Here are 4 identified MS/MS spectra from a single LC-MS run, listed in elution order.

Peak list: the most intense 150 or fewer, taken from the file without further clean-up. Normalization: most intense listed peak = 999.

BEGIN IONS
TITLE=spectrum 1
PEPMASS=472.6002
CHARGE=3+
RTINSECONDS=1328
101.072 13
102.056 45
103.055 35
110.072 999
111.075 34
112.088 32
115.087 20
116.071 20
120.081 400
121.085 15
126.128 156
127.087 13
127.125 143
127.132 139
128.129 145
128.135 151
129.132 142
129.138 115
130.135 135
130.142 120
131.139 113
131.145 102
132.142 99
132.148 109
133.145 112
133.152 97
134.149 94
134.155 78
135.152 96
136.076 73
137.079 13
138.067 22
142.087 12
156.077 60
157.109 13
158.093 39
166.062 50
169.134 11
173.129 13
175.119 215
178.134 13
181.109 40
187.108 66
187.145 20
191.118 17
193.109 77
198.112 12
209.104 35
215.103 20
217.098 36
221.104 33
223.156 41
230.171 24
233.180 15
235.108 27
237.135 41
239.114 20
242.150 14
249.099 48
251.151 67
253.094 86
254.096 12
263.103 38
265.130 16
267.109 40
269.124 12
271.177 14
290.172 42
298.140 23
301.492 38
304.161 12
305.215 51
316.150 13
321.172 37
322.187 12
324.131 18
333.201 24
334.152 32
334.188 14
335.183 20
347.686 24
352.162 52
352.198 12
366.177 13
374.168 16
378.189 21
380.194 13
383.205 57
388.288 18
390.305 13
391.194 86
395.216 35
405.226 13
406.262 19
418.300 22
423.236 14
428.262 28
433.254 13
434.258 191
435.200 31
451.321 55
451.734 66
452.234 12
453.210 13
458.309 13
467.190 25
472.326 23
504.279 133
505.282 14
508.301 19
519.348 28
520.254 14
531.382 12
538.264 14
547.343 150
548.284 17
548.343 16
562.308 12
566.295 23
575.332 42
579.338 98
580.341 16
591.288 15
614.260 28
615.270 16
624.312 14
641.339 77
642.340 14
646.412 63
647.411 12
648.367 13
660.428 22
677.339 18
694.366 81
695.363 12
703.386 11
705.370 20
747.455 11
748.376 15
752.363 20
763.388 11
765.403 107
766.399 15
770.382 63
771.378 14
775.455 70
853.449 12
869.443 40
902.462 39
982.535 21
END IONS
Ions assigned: 175.12 is y1 | 304.16 is y2 | 391.19 is y3 | 504.28 is y4 | 641.34 is y5 | 321.17 is y5++ | 770.38 is y6 | 869.44 is y7 | 982.54 is y8 | 434.26 is b1 | 547.34 is b2 | 646.41 is b3 | 775.46 is b4 | 157.11 is y1-H2O | 158.09 is y1-NH3 | 374.17 is y3-NH3 | 624.31 is y5-NH3 | 752.36 is y6-H2O | 406.26 is a1 | 519.35 is a2 | 747.46 is a4 | 223.16 is internal HL-CO | 239.11 is internal EH-CO | 249.10 is internal EH-H2O | 251.15 is internal HL | 267.11 is internal EH | 366.18 is internal VEH | 380.19 is internal EHL | 102.06 is Imm-E | 110.07 is Imm-H | 112.09 is Imm-R-NH3 | 305.22 is whole tag | 126.13 is reporter ion | 127.13 is reporter ion | 127.13 is reporter ion | 128.13 is reporter ion | 128.14 is reporter ion | 129.13 is reporter ion | 129.14 is reporter ion | 130.14 is reporter ion | 130.14 is reporter ion | 131.14 is reporter ion | 131.15 is reporter ion | 132.14 is reporter ion | 132.15 is reporter ion | 133.15 is reporter ion | 133.15 is reporter ion | 134.15 is reporter ion | 134.16 is reporter ion | 135.15 is reporter ion | 111.08 is Imm-H iso1 | 505.28 is y4 iso1 | 548.34 is b2 iso1 | 642.34 is y5 iso1 | 647.41 is b3 iso1 | 771.38 is y6 iso1
Ranked matches:
  (tmtpro)-EIVEHLSER (confidence 0.99)
Modifications: a TMTpro tag on the N-terminus
Mass error: +3.3 ppm
Precursor neutral mass: 1414.779 Da
Order taken from the database: none

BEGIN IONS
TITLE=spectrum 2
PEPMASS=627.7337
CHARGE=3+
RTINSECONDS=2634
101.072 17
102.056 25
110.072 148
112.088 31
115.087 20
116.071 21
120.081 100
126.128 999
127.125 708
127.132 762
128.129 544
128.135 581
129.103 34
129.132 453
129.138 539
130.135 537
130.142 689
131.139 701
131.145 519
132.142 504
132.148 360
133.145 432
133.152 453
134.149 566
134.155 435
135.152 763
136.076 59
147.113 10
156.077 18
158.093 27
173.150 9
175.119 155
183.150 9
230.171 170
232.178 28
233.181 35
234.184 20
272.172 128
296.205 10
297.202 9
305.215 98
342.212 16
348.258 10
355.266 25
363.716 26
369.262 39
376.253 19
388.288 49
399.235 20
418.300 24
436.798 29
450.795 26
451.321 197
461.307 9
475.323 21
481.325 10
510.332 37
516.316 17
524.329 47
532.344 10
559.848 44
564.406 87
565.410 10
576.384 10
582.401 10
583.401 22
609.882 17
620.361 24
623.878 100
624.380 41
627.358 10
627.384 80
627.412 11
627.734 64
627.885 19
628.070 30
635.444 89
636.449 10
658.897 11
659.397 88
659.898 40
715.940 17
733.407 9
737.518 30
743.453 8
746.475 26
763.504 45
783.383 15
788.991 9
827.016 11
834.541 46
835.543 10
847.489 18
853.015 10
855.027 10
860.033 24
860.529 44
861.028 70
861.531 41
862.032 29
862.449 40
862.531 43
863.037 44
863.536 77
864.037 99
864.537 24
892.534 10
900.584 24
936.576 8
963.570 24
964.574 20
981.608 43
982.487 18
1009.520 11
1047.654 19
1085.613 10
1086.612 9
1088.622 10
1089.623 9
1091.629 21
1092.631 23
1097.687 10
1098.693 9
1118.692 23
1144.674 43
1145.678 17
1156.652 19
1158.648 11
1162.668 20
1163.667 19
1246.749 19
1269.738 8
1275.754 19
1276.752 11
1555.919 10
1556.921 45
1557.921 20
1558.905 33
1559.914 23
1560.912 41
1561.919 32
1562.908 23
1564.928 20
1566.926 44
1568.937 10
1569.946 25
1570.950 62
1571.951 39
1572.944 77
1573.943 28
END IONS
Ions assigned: 451.32 is y1 | 564.41 is y2 | 635.44 is y3 | 763.50 is y4 | 834.54 is y5 | 981.61 is y6 | 1144.67 is y7 | 737.52 is b1 | 369.26 is b1++ | 900.58 is b2 | 450.80 is b2++ | 1047.65 is b3 | 524.33 is b3++ | 1118.69 is b4 | 559.85 is b4++ | 1246.75 is b5 | 623.88 is b5++ | 659.40 is b6++ | 715.94 is b7++ | 746.48 is y4-NH3 | 627.73 is precursor+++ | 101.07 is Imm-Q | 120.08 is Imm-F | 136.08 is Imm-Y | 305.22 is whole tag | 126.13 is reporter ion | 127.13 is reporter ion | 127.13 is reporter ion | 128.13 is reporter ion | 128.14 is reporter ion | 129.13 is reporter ion | 129.14 is reporter ion | 130.14 is reporter ion | 130.14 is reporter ion | 131.14 is reporter ion | 131.15 is reporter ion | 132.14 is reporter ion | 132.15 is reporter ion | 133.15 is reporter ion | 133.15 is reporter ion | 134.15 is reporter ion | 134.16 is reporter ion | 135.15 is reporter ion | 565.41 is y2 iso1 | 624.38 is b5++ iso1 | 628.07 is precursor+++ iso1 | 636.45 is y3 iso1 | 659.90 is b6++ iso1 | 835.54 is y5 iso1 | 1145.68 is y7 iso1
Ranked matches:
  (tmtpro)-K(tmtpro)YFAQALK(tmtpro) (confidence 0.99)
Modifications: a TMTpro tag on the N-terminus, a TMTpro tag on K1 and a TMTpro tag on K8
Mass error: +4.6 ppm
Precursor neutral mass: 1880.179 Da
Order taken from the database: none

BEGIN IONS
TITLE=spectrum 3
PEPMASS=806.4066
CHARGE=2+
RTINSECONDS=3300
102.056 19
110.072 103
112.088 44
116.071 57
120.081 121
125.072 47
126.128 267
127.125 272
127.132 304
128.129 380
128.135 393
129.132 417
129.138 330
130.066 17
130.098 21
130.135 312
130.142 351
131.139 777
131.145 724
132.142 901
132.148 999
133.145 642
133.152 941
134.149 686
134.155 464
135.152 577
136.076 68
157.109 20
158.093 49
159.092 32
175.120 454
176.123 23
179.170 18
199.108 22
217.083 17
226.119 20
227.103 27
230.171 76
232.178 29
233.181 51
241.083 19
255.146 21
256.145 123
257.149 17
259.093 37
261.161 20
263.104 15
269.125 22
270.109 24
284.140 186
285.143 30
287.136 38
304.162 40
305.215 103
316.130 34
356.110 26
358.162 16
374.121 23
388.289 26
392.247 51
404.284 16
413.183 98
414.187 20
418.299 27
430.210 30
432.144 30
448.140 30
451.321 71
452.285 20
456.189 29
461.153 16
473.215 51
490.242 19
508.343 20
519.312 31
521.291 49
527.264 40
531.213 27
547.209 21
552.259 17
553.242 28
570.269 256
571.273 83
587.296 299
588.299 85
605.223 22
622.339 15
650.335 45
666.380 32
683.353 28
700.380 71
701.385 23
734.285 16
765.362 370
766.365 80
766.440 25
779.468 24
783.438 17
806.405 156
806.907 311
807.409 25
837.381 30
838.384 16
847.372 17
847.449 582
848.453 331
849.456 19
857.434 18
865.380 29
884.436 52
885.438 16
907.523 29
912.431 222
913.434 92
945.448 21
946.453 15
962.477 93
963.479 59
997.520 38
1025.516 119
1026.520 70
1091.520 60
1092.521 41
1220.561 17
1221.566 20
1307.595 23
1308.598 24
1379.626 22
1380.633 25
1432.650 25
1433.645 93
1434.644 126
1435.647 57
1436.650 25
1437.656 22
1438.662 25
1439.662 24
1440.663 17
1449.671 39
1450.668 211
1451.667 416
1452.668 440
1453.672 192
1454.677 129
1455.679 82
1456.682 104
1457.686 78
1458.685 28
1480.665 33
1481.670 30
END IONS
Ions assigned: 175.12 is y1 | 304.16 is y2 | 490.24 is y3 | 587.30 is y4 | 700.38 is y5 | 847.45 is y6 | 962.48 is y7 | 1091.52 is y8 | 1220.56 is y9 | 392.25 is b1 | 521.29 is b2 | 650.34 is b3 | 765.36 is b4 | 912.43 is b5 | 1025.52 is b6 | 157.11 is y1-H2O | 158.09 is y1-NH3 | 287.14 is y2-NH3 | 473.22 is y3-NH3 | 570.27 is y4-NH3 | 683.35 is y5-NH3 | 945.45 is y7-NH3 | 622.34 is a3 | 884.44 is a5 | 997.52 is a6 | 806.41 is precursor++ | 241.08 is internal EE-H2O | 256.15 is internal PW-CO | 259.09 is internal EE | 261.16 is internal FL | 263.10 is internal DF | 284.14 is internal PW | 316.13 is internal WE | 356.11 is internal EED-H2O | 374.12 is internal EED | 413.18 is internal PWE | 102.06 is Imm-E | 112.09 is Imm-R-NH3 | 120.08 is Imm-F | 159.09 is Imm-W | 305.22 is whole tag | 126.13 is reporter ion | 127.13 is reporter ion | 127.13 is reporter ion | 128.13 is reporter ion | 128.14 is reporter ion | 129.13 is reporter ion | 129.14 is reporter ion | 130.14 is reporter ion | 130.14 is reporter ion | 131.14 is reporter ion | 131.15 is reporter ion | 132.14 is reporter ion | 132.15 is reporter ion | 133.15 is reporter ion | 133.15 is reporter ion | 134.15 is reporter ion | 134.16 is reporter ion | 135.15 is reporter ion | 176.12 is y1 iso1 | 257.15 is internal PW-CO iso1 | 285.14 is internal PW iso1 | 414.19 is internal PWE iso1 | 571.27 is y4-NH3 iso1 | 588.30 is y4 iso1 | 701.39 is y5 iso1 | 766.37 is b4 iso1 | 848.45 is y6 iso1 | 849.46 is y6 iso2 | 885.44 is a5 iso1 | 913.43 is b5 iso1 | 946.45 is y7-NH3 iso1 | 963.48 is y7 iso1 | 1026.52 is b6 iso1 | 1092.52 is y8 iso1 | 1221.57 is y9 iso1
Ranked matches:
  (tmtpro)-SEEDFLPWER (confidence 0.99)
Modifications: a TMTpro tag on the N-terminus
Mass error: +5.3 ppm
Precursor neutral mass: 1610.799 Da
Order taken from the database: none

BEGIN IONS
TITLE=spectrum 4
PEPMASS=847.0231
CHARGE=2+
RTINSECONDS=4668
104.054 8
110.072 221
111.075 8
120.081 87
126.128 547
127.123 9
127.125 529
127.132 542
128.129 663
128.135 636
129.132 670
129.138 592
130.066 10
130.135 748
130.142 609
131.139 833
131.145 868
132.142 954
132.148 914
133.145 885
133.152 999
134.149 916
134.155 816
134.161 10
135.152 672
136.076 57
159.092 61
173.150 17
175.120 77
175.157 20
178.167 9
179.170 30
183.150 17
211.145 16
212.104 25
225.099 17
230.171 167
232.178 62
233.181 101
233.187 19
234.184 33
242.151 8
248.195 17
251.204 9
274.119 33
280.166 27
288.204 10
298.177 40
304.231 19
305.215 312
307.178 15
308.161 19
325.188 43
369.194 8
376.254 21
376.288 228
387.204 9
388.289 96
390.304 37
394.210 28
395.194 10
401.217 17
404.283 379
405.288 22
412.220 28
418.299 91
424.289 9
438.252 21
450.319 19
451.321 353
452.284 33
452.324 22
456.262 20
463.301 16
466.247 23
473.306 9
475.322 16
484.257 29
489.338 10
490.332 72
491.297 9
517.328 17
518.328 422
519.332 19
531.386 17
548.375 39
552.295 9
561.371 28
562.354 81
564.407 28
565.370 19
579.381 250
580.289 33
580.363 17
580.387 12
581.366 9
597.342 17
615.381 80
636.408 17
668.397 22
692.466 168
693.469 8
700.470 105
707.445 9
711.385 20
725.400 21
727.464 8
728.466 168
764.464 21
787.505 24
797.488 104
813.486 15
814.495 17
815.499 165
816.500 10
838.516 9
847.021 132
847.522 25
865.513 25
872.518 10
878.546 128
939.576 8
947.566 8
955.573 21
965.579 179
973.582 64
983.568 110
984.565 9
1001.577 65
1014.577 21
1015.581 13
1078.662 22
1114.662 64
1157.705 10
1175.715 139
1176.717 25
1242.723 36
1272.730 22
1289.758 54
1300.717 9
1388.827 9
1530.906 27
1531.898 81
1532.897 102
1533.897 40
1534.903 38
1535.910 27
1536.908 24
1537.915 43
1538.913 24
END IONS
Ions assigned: 451.32 is y1 | 579.38 is y2 | 692.47 is y3 | 878.55 is y4 | 965.58 is y5 | 1078.66 is y6 | 1175.72 is y7 | 1289.76 is y8 | 404.28 is b1 | 518.33 is b2 | 615.38 is b3 | 728.47 is b4 | 815.50 is b5 | 1001.58 is b6 | 1114.66 is b7 | 1242.72 is b8 | 561.37 is y2-H2O | 562.35 is y2-NH3 | 947.57 is y5-H2O | 1157.71 is y7-H2O | 1272.73 is y8-NH3 | 797.49 is b5-H2O | 983.57 is b6-H2O | 376.29 is a1 | 490.33 is a2 | 700.47 is a4 | 787.51 is a5 | 973.58 is a6 | 838.52 is precursor-NH3++ | 847.02 is precursor++ | 183.15 is internal PL-CO | 211.15 is internal PL | 212.10 is internal NP | 242.15 is internal IQ | 274.12 is internal SW | 280.17 is internal PLS-H2O | 298.18 is internal PLS | 325.19 is internal NPL | 369.19 is internal LSW-H2O | 387.20 is internal LSW | 412.22 is internal NPLS | 484.26 is internal PLSW | 597.34 is internal PLSWI | 725.40 is internal PLSWIQ | 159.09 is Imm-W | 305.22 is whole tag | 126.13 is reporter ion | 127.12 is reporter ion | 127.13 is reporter ion | 127.13 is reporter ion | 128.13 is reporter ion | 128.14 is reporter ion | 129.13 is reporter ion | 129.14 is reporter ion | 130.14 is reporter ion | 130.14 is reporter ion | 131.14 is reporter ion | 131.15 is reporter ion | 132.14 is reporter ion | 132.15 is reporter ion | 133.15 is reporter ion | 133.15 is reporter ion | 134.15 is reporter ion | 134.16 is reporter ion | 134.16 is reporter ion | 135.15 is reporter ion | 405.29 is b1 iso1 | 452.32 is y1 iso1 | 519.33 is b2 iso1 | 580.39 is y2 iso1 | 693.47 is y3 iso1 | 816.50 is b5 iso1 | 847.52 is precursor++ iso1 | 984.57 is b6-H2O iso1 | 1176.72 is y7 iso1
Ranked matches:
  (tmtpro)-VNPLSWIQK(tmtpro) (confidence 0.99)
Modifications: a TMTpro tag on the N-terminus and a TMTpro tag on K9
Mass error: +5.7 ppm
Precursor neutral mass: 1692.032 Da
Order taken from the database: none

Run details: This sample is of Mus musculus origin. Liver fractions run on short gels, in-gel trypsin digestion, TMT 18-plex labelling, pooled, basic pH reverse-phase offline fractionation, nano C18 acidic LC-MS/MS (90 min) in data-dependent HCD mode. Conditions of this sample: run type: fraction series; material: liver; fraction: 22. Peptides were generated by digestion with trypsin. Precursors were fragmented using HCD; instrument: Orbitrap Exploris 480.